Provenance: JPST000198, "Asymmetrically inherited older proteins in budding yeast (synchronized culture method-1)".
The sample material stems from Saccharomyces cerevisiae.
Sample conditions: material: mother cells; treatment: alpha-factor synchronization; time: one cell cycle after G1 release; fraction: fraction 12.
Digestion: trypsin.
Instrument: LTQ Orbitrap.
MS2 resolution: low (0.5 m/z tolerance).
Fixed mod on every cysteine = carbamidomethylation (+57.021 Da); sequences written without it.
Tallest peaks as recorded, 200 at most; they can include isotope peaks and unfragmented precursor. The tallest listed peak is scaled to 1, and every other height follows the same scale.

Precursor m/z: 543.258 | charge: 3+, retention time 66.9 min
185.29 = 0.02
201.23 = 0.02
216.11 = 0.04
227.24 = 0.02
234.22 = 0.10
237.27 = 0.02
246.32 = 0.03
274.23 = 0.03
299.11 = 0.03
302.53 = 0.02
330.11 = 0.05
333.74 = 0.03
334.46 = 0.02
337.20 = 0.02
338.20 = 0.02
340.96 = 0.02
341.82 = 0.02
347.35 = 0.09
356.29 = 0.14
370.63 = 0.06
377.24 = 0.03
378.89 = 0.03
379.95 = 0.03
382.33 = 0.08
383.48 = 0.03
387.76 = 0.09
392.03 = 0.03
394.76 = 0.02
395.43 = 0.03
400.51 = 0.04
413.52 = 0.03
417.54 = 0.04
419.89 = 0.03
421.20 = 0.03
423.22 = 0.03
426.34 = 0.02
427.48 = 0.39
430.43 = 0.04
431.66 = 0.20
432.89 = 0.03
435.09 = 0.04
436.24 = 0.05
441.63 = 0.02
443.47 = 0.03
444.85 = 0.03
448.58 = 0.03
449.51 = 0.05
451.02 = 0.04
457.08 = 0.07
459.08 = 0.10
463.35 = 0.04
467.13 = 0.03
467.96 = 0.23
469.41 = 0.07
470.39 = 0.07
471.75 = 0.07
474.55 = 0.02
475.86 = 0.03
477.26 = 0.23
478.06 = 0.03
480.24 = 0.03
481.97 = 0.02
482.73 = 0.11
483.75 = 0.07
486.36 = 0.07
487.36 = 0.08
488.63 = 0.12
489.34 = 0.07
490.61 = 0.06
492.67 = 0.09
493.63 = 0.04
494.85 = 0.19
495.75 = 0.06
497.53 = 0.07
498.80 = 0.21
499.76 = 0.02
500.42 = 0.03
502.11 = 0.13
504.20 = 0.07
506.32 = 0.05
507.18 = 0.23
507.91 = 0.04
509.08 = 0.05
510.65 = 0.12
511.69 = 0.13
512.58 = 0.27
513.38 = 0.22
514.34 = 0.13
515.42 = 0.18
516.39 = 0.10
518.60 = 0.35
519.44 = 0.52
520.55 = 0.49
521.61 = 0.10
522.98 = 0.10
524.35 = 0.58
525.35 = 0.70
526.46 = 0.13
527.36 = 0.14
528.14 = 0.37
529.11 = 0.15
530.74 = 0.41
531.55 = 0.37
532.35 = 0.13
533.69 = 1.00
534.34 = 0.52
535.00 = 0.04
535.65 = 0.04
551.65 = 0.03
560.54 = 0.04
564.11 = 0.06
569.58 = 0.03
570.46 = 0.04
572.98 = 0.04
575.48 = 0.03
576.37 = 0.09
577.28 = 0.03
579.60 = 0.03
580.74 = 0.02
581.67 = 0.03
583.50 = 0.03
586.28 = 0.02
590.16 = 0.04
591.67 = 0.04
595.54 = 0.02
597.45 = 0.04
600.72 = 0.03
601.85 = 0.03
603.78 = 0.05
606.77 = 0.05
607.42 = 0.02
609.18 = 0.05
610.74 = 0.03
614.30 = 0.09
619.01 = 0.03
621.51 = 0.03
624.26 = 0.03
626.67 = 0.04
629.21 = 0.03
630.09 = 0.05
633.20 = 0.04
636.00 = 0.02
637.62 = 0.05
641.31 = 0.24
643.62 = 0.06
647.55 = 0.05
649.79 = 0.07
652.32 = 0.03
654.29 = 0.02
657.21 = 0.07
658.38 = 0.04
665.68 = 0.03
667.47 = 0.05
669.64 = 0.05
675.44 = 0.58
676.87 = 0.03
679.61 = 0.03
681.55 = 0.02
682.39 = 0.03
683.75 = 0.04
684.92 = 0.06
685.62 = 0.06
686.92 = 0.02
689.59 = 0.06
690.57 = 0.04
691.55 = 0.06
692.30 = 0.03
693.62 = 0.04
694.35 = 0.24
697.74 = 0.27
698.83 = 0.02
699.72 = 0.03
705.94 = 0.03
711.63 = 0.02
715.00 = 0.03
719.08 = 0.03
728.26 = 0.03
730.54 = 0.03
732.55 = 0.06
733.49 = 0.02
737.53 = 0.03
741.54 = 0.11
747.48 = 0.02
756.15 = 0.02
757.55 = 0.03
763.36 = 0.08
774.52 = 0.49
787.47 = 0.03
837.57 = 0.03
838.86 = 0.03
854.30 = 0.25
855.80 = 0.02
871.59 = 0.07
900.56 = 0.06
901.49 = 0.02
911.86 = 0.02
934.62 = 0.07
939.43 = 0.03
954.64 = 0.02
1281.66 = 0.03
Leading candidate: HVYMYCVDNVLSK
Confidence in the match: confident
Cleavages seen: 7 of 12
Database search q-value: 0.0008
Order not fixed by the main ion series: H1-V2, Y3-Y5, D8-V10
Labelled peaks: y2 234.22, y3 347.35, y6 675.44, y7 774.52, y7^2+ 387.76, y8 934.62, y8^2+ 467.96, b2 237.27, b5 694.35, b6 854.30, b6^2+ 427.48, b7^2+ 477.26, b10 1281.66, b10^2+ 641.31, b11^2+ 697.74, b12^2+ 741.54, b3-H2O 382.33, b3-H2O 13C 383.48